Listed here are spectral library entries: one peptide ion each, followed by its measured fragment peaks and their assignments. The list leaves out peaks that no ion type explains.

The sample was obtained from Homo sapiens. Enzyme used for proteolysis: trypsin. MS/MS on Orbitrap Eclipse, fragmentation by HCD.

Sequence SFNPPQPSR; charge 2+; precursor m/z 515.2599
120.080/41%(imm F) 175.118/29%(y1) 207.113/59%(a2)
235.108/18%(b2) 341.187/60%(y6(2+)) 359.205/18%(y3)
584.317/67%(y5) 681.363/100%(y6) 795.415/24%(y7)
Confidence: 99%

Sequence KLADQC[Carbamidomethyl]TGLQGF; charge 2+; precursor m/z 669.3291
120.081/76%(imm F) 143.118/11%(internal-GL-CO) 159.077/5%(internal-TG)
166.086/94%(y1) 171.113/8%(internal-GL) 186.087/9%(internal-QG)
223.108/65%(y2) 242.150/10%(internal-LQ) 242.187/5%(b2)
299.171/7%(internal-GLQ) 313.223/11%(b3) 333.155/41%(y3-H2O)
334.141/13%(y3-NH3) 351.167/14%(y3) 409.199/6%(b7(2+))
428.249/14%(b4) 428.703/6%(b8-H2O(2+)) 437.706/6%(b8(2+))
438.207/6%(b8(2+) M+1) 556.307/6%(b5) 586.786/9%(b11(2+))
660.324/6%(parent-H2O(2+)) 698.342/5%(b6-H2O) 716.333/9%(b6)
817.388/14%(b7) 856.398/12%(b8-H2O) 857.404/13%(b8-H2O M+1)
874.408/100%(b8) 959.497/29%(a9) 970.466/7%(b9-NH3)
987.492/69%(b9) 1098.526/6%(b10-NH3) 1115.545/24%(b10)
Confidence: 99%

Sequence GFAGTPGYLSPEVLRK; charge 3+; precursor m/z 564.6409
120.081/58%(imm F) 129.102/6%(y1-H2O) 136.075/13%(imm Y)
155.081/13%(internal-PG) 159.076/4%(internal-GT) 177.102/100%(a2)
201.123/4%(internal-LS) 205.097/41%(b2) 230.113/4%(internal-AGT)
276.135/10%(b3) 318.144/28%(internal-PGY) 371.232/17%(y6(2+))
406.209/4%(a5) 414.751/7%(y7(2+)) 416.189/4%(b5-H2O)
431.227/9%(internal-PGYL) 434.208/5%(b5) 515.366/6%(y4)
518.262/8%(internal-PGYLS) 552.825/3%(y9(2+)) 553.329/4%(y9(2+) M+1)
581.339/6%(y10(2+)) 620.855/6%(y11-H2O(2+)) 621.347/4%(y11-NH3(2+))
629.859/75%(y11(2+)) 644.405/8%(y5) 671.378/5%(y12-H2O(2+))
671.879/6%(y12-NH3(2+)) 680.383/4%(y12(2+)) 680.887/5%(y12(2+) M+1)
699.884/6%(y13-H2O(2+)) 700.389/14%(y13-NH3(2+)) 733.331/5%(b8-H2O)
735.410/8%(y14-H2O(2+)) 741.460/65%(y6) 744.410/6%(y14(2+))
810.480/4%(y7-H2O) 828.492/69%(y7) 941.573/36%(y8)
1104.641/13%(y9) 1161.661/21%(y10) 1258.711/11%(y11)
Confidence: 99%